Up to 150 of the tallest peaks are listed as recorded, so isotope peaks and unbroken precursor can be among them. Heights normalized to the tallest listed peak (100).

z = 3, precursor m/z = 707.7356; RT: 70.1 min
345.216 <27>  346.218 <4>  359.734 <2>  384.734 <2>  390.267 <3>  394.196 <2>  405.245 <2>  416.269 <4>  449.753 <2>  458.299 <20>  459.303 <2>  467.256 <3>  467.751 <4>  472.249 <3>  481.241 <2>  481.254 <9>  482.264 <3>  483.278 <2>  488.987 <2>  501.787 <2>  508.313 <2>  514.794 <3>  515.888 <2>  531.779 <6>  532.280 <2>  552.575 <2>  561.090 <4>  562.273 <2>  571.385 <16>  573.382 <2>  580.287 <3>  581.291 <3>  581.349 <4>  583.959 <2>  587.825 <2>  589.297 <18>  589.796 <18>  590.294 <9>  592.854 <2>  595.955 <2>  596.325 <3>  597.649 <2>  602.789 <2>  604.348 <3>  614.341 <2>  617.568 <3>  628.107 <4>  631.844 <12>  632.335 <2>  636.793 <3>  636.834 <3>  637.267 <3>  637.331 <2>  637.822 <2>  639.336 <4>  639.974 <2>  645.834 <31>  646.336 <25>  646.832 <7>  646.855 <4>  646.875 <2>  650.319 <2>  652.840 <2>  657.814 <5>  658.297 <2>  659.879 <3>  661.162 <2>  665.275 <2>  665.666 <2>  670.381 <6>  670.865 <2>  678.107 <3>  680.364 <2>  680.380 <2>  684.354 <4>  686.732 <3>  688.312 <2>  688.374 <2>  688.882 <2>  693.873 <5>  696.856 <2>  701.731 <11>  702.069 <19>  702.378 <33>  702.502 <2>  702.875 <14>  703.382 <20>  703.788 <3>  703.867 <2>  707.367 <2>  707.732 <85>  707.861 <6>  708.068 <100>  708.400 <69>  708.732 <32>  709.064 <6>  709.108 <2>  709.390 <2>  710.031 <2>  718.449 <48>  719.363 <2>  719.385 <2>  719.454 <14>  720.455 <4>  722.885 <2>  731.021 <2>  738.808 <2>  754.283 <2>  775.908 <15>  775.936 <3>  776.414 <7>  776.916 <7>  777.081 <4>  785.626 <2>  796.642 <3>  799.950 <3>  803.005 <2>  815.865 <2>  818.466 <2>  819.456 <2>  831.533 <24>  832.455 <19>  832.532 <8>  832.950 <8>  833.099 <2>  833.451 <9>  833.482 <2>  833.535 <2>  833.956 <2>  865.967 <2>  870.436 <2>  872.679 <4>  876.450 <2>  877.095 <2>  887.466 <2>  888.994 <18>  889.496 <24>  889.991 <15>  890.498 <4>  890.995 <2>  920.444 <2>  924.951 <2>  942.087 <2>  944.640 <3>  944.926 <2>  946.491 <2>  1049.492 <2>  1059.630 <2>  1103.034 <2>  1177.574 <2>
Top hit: KKTM(ox)VDLETDILFLIPTK, secure
Elemental formula: C97H165N21O29S; Theoretical neutral mass: 2120.1803 Da; Error: +2.2 ppm; Protein: Bile salt-activated lipase (CEL, P30122); Position in protein: 399-416; Organism: Bos taurus; Neutral mass: 2120.185 Da
Peak annotations:
- y3+, 345.216
- y3+ iso1, 346.218
- y6++, 359.734
- y7++, 416.269
- y4+, 458.299
- y4+ iso1, 459.303
- b8-H2O++, 472.249
- b8++, 481.254
- b9++, 531.779
- b9++ iso1, 532.280
- y5+, 571.385
- b10-H2O++, 580.287
- b10++, 589.297
- b10++ iso1, 589.796
- b10++ iso2, 590.294
- b5+, 604.348
- b11-H2O++, 636.834
- b11-H2O++ iso1, 637.331
- b11++, 645.834
- b11++ iso1, 646.336
- b11++ iso2, 646.832
- b12-NH3++, 693.873
- parent-H2O+++, 701.731
- parent-NH3+++, 702.069
- b12++, 702.378
- b12++ iso1, 702.875
- b12++ iso2, 703.382
- parent+++, 707.732
- parent+++ iso1, 708.068
- parent+++ iso2, 708.400
- parent+++ iso3, 708.732
- y6+, 718.449
- b6+, 719.385
- y6+ iso1, 719.454
- y6+ iso2, 720.455
- b13++, 775.908
- b13++ iso1, 776.414
- b13++ iso2, 776.916
- y14-H2O++, 799.950
- y7+, 831.533
- b7+, 832.455
- y7+ iso1, 832.532
- b15++, 888.994
- b15++ iso1, 889.496
- b15++ iso2, 889.991
- b15++ iso3, 890.498
- y9+, 1059.630
- b10+, 1177.574

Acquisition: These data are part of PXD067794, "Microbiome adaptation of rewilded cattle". Derived from Bos taurus. Digestion of the proteins employed trypsin. Mass spectrometer: timsTOF Pro.